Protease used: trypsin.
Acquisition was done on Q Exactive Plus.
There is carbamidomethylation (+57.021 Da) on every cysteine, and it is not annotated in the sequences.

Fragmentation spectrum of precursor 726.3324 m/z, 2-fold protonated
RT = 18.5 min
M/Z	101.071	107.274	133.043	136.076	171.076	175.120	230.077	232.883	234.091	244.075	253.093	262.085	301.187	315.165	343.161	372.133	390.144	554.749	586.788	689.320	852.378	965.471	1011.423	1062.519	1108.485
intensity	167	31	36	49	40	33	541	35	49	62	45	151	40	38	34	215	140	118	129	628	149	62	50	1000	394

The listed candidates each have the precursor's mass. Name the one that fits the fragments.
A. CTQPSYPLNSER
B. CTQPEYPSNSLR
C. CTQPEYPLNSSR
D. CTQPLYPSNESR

D, namely CTQPLYPSNESR. Count the b and y ions that match: 5 for A, 5 for B, 5 for C and 7 for D.

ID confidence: almost certain
Annotated peaks: y9 = 1062.519, y6 = 689.320, b3-H2O = 372.133, immonium Q = 101.071, b2 = 262.085, y7 = 852.378, b3 = 390.144, y10-H2O^2+ = 586.788, b2-H2O = 244.075, y8 = 965.471, immonium Y = 136.076, a2 = 234.091, a1 = 133.043, y1 = 175.120